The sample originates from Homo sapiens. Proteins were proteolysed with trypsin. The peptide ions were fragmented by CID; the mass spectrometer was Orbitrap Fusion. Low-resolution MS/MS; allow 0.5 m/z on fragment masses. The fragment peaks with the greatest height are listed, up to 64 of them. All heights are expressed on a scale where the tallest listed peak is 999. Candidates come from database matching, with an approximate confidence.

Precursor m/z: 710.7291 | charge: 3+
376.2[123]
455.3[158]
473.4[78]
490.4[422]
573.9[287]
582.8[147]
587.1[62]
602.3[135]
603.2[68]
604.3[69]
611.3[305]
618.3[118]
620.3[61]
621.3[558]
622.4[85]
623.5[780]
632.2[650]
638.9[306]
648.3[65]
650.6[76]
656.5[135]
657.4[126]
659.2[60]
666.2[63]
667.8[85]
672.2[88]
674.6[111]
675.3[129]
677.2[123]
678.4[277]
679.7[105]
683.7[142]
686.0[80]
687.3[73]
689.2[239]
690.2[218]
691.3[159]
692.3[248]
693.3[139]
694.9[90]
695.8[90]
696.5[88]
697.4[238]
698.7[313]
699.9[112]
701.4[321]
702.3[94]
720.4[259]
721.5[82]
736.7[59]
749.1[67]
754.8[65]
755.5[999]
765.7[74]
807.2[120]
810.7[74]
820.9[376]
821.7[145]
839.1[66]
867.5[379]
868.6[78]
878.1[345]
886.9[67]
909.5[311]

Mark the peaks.
376.2 = y1 +K(tmt); 490.4 = y2 +N; 621.3 = y3 +M; 720.4 = y4 +V; 867.5 = y5 +F; 611.3 = y9++; 909.5 = b6; 455.3 = b6++; 582.8 = b9++ +PGT; 632.2 = b10++ +V; 755.5 = b12++ +FV; 820.9 = b13++ +M; 878.1 = b14++ +N; 473.4 = y2-NH3; 604.3 = y3-NH3; 573.9 = b9-H2O++; 623.5 = b10-H2O++; 622.4 = y3 iso1; 721.5 = y4 iso1; 868.6 = y5 iso1

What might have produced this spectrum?
(tmt)-HVGK(ac)TDPGTVFVMNK(tmt), probability 99%